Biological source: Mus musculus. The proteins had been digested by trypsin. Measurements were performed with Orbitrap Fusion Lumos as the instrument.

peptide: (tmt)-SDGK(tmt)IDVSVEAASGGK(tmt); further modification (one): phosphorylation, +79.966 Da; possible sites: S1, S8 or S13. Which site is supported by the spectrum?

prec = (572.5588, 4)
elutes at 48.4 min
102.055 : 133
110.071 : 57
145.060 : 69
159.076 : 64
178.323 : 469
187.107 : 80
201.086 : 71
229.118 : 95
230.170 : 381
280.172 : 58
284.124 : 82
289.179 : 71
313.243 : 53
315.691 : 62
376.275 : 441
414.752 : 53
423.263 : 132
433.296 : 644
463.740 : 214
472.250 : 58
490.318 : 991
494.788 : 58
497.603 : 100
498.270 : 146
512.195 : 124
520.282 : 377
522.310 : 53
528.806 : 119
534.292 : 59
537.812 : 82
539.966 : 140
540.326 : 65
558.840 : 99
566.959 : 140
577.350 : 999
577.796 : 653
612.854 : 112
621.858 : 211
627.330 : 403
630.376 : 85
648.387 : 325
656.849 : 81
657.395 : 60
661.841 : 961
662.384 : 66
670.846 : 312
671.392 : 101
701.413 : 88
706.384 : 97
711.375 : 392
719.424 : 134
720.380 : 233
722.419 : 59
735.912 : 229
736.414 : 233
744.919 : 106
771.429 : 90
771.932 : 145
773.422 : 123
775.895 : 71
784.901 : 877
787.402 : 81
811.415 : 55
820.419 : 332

Localized to S1: (tmt)-S(ph)DGK(tmt)IDVSVEAASGGK(tmt). b5²⁺ at 520.282, b6²⁺ at 577.796 and b7²⁺ at 627.330 can be matched with the modification on S1, but not with it on S8. S1 fits y4 at 577.350, b6²⁺ at 577.796 and b10²⁺ at 784.901; the alternative, S13, fails to.

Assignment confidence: secure
Explained peaks:
577.350  y4
490.318  y3
661.841  b8-H2O²⁺
784.901  b10²⁺
577.796  b6²⁺
433.296  y2
376.275  y1
627.330  b7²⁺
711.375  b9-H2O²⁺
230.170  tag ion
520.282  b5²⁺
820.419  b11²⁺
648.387  y5
670.846  b8²⁺
720.380  b9²⁺
736.414  b10-H3PO4²⁺ M+1
735.912  b10-H3PO4²⁺
463.740  b4²⁺
621.858  b8-H3PO4²⁺
771.932  b11-H3PO4²⁺ M+1
719.424  y6
102.055  imm. E
512.195  b2
528.806  b6-H3PO4²⁺
671.392  b9-H3PO4²⁺
229.118  int. ID
771.429  b11-H3PO4²⁺
701.413  y6-H2O
630.376  y5-H2O
187.107  int. VS
289.179  y4²⁺
201.086  int. EA
775.895  b10-H2O²⁺
145.060  int. SG
159.076  int. AS
315.691  y5-H2O²⁺
280.172  y4-H2O²⁺
811.415  b11-H2O²⁺
414.752  b4-H3PO4²⁺